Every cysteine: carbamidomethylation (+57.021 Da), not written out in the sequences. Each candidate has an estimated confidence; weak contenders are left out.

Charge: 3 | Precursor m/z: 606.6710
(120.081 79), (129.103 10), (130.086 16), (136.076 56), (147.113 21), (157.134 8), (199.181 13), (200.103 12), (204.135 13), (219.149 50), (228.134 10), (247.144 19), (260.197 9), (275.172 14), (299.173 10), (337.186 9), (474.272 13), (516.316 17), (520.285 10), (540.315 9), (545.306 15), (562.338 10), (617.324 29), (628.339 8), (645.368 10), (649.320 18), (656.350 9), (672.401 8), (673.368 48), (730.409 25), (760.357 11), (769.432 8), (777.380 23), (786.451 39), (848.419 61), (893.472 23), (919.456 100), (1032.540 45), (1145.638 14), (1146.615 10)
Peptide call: FVGGIAQIIAAQEEMLK
Confidence in the match: high
Modifications: none
Elemental formula: C82H136N20O24S
Calculated monoisotopic mass: 1816.9757 Da
Intensity explained: 71%
Cleavages seen: 12 of 16
From protein: Talin 2 (Tln2, A0A1L1SQ51)
What each peak is:
147.11  y1+
260.20  y2+
520.29  y4+
649.32  y5+
777.38  y6+
848.42  y7+
919.46  y8+
1032.54  y9+
247.14  b2+
474.27  b5+
545.31  b6+
673.37  b7+
786.45  b8+
129.10  y1-H2O+
130.09  y1-NH3+
760.36  y6-NH3+
628.34  y11-H2O++
769.43  b8-NH3+
219.15  a2+
645.37  a7+
200.10  int. AQ
228.13  int. GGI
299.17  int. GGIA
120.08  immonium F
Likely interfering peptide: TTSLELFMYLNEVAGK (3+), giving y2+ 204.14, y3+ 275.17, y6+ 617.32, y7+ 730.41, y8+ 893.47

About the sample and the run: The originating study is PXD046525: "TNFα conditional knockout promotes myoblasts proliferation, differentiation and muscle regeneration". Sample: Mus musculus. The sample: material: primary myoblasts; genotype: floxed control (Tnf flox); time: 2 days differentiation; extract: cytoplasmic protein fraction. Proteolytic enzyme: trypsin. MS2 spectra: HCD, acquired on Orbitrap Exploris 480.